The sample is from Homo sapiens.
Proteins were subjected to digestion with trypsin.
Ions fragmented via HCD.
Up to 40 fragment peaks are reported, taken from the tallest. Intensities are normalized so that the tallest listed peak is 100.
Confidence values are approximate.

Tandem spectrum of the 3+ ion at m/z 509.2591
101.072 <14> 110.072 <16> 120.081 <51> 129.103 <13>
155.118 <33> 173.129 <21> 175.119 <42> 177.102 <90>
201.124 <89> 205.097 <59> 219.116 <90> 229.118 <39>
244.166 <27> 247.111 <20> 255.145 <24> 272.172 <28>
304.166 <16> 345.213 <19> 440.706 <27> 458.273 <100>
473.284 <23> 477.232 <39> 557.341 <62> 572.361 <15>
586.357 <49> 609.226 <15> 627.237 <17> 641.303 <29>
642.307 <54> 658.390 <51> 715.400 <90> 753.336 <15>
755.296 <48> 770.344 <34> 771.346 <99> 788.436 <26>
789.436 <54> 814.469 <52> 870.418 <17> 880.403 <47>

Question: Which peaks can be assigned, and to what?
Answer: 175.119 [y1 +R], 272.172 [y2 +P], 458.273 [y4 +SV], 557.341 [y5 +V], 658.390 [y6 +T], 627.237 [b6], 755.296 [b7 +Q], 255.145 [y2-NH3], 609.226 [b6-H2O], 101.072 [imm. Q], 110.072 [imm. H]

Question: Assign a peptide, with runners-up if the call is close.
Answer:
1. DDHTSAQLTVSVPR (high)
Looks chimeric with: GFVEIQTPK/2 at m/z 509.78, with 205.097 [b2], 244.166 [y2], 304.166 [b3], 345.213 [y3], 586.357 [y5], 715.400 [y6], 814.469 [y7]